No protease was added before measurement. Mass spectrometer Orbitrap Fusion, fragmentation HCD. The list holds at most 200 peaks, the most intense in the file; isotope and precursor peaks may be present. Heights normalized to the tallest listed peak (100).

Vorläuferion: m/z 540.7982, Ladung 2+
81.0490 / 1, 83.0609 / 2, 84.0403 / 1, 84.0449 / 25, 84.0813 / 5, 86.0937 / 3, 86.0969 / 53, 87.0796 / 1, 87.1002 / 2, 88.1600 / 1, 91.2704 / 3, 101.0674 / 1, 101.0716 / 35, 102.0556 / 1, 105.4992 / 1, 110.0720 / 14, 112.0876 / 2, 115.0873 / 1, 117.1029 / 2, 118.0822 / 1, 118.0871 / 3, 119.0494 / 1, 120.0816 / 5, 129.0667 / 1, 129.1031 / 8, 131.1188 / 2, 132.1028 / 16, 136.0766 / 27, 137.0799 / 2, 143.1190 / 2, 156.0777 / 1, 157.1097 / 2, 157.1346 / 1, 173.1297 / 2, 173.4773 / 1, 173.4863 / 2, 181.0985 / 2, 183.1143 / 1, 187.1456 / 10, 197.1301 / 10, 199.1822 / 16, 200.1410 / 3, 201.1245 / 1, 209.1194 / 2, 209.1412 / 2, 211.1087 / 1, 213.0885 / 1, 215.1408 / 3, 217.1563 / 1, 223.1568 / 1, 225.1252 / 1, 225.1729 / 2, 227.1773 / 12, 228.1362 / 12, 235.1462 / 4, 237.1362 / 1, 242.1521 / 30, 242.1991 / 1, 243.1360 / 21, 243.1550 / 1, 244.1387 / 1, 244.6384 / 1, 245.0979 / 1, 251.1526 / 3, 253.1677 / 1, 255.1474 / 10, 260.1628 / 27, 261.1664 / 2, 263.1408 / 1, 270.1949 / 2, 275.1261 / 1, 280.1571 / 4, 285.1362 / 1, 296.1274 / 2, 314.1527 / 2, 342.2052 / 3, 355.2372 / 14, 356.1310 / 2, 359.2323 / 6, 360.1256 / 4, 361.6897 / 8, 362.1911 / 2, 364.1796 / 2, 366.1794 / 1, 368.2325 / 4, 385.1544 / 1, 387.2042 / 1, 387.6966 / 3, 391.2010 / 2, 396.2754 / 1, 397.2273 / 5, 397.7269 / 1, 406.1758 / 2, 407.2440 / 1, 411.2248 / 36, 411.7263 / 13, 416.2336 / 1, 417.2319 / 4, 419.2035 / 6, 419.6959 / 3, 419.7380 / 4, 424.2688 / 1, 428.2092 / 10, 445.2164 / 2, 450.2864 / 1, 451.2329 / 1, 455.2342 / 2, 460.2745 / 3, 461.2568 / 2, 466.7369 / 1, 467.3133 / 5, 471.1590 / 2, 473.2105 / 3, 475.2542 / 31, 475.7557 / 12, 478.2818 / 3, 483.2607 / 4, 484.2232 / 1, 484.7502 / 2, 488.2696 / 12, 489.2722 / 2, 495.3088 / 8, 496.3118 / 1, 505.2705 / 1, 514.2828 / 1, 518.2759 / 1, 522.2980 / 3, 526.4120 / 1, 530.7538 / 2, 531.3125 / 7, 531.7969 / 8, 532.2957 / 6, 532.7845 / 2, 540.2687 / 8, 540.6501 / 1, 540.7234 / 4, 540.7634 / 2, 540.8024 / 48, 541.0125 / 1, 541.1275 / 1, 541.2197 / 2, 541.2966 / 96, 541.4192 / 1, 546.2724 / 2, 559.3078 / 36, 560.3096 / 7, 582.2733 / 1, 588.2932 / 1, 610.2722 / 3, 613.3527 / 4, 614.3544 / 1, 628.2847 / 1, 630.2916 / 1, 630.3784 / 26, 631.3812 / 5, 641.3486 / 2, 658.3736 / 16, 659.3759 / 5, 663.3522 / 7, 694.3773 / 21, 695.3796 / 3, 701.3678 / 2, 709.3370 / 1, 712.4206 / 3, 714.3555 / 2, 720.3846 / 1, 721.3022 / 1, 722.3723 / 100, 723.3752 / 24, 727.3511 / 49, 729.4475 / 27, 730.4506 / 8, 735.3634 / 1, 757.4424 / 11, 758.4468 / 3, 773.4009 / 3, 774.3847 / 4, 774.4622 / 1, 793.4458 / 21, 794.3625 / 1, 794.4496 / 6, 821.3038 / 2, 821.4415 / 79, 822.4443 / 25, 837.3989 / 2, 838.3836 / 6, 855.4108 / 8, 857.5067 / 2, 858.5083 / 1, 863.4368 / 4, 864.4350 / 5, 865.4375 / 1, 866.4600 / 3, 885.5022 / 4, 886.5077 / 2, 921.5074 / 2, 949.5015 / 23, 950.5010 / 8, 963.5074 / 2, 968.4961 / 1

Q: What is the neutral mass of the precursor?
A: Computed: 1079.582 Da. Method: (m/z − 1.00728) × 2.

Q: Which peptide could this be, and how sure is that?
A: {"RLM[+15.9949]AAYVQL": "99%"}

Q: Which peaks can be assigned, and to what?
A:
b6	722.3723
b7	821.4415
immonium L/I	86.0969
p^2+	540.8024
b5	559.3078
b7^2+	411.2248
immonium Q	101.0716
b8^2+	475.2542
y2-18	242.1521
y2	260.1628
immonium Y	136.0766
b7 13C	822.4443
immonium Q-17	84.0449
b6 13C	723.3752
b8	949.5015
a7	793.4458
y2-17	243.1360
a6	694.3773
y1	132.1028
b6-64	658.3736
b7^2+ 13C	411.7263
VQ internal	228.1362
b8^2+ 13C	475.7557
b4	488.2696
b7-64	757.4424
p-18^2+	531.7969
b8 13C	950.5010
b6^2+	361.6897
b5-64	495.3088
b5 13C	560.3096
a5	531.3125
p-18^2+ 13C	532.2957
a7 13C	794.4496
y3	359.2323
b6-64 13C	659.3759
b3	417.2319
b8-64	885.5022
b5^2+	280.1571
YV-28 internal	235.1462
a6 13C	695.3796
b7-64 13C	758.4468
VQ-28 internal	200.1410
y4	522.2980
a4	460.2745
y3-17	342.2052
YVQ internal	391.2010
b6^2+ 13C	362.1911
immonium Y 13C	137.0799
b4 13C	489.2722
immonium R-17	112.0876
a8	921.5074
b8-64 13C	886.5077
y2 13C	261.1664
immonium L/I 13C	87.1002
b2	270.1949
b2-17	253.1677
b8-17^2+	466.7369
b4^2+	244.6384
y2-18 13C	243.1550
a2	242.1991
y4-17	505.2705
y2-17 13C	244.1387
b5-64 13C	496.3118
b4-64	424.2688
YV internal	263.1408
Likely co-fragmented peptide: ILQPM[+15.9949]DIHV (2+), giving y1 118.0871, b2 227.1773, y2 255.1474, b3 355.2372, y3 368.2325, y4 483.2607, b6 714.3555, y6 727.3511, y7 855.4108, y8 968.4961